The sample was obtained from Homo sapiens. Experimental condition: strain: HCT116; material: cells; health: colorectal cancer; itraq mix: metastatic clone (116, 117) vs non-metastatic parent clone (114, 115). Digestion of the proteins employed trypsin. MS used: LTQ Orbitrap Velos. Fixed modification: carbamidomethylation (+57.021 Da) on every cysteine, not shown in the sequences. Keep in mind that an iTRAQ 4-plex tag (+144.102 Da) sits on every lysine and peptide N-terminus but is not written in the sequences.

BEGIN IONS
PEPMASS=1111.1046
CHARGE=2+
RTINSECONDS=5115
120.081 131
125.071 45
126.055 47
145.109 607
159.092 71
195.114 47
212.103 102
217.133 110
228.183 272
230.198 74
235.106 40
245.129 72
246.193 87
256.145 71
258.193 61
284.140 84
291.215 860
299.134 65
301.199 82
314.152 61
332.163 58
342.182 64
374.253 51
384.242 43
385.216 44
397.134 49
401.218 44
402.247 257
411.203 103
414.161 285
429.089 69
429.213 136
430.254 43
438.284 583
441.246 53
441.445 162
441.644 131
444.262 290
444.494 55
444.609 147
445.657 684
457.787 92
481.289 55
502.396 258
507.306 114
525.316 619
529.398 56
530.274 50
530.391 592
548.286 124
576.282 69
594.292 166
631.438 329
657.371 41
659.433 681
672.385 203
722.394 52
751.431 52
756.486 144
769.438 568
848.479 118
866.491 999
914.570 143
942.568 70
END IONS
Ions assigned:
- y_1+ +K, 291.215
- y_2+ +F, 438.284
- y_3+ +S, 525.316
- y_4+ +F, 672.385
- y_5+ +P, 769.438
- y_6+ +P, 866.491
- b_1+ +L, 258.193
- b_2+ +K, 530.391
- b_3+ +E, 659.433
- b_4+ +P, 756.486
- b_5+ +W, 942.568
- y_3-H2O+, 507.306
- y_5-H2O+, 751.431
- y_6-H2O+, 848.479
- a_1+, 230.198
- a_2+, 502.396
- a_3+, 631.438
- a_5+, 914.570
- internal-PP, 195.114
- internal-PN, 212.103
- internal-PF-CO, 217.133
- internal-FS, 235.106
- internal-PF, 245.129
- internal-PW-CO, 256.145
- internal-PW, 284.140
- internal-PNS, 299.134
- internal-PFS-H2O, 314.152
- internal-PFS, 332.163
- internal-PPF, 342.182
- internal-KE-CO, 374.253
- internal-KE-H2O, 384.242
- internal-KE, 402.247
- internal-PNSD, 414.161
- internal-PPFS, 429.213
- internal-PPFSF, 576.282
- imm(F), 120.081
- imm(W), 159.092
- intact tag, 145.109
Candidates:
1. LKEPWPNSDPPFSFK (prob. 99%)
Molecular formula: C98[13C]9H157N22[15N]3O26; Error: +0.1 ppm; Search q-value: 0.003; Source protein: Integrin beta-4 (ITGB4, P16144); Residues: 190-204; Organism: Homo sapiens; Precursor neutral mass: 2220.195 Da; Residues the ladder does not order: P6-D9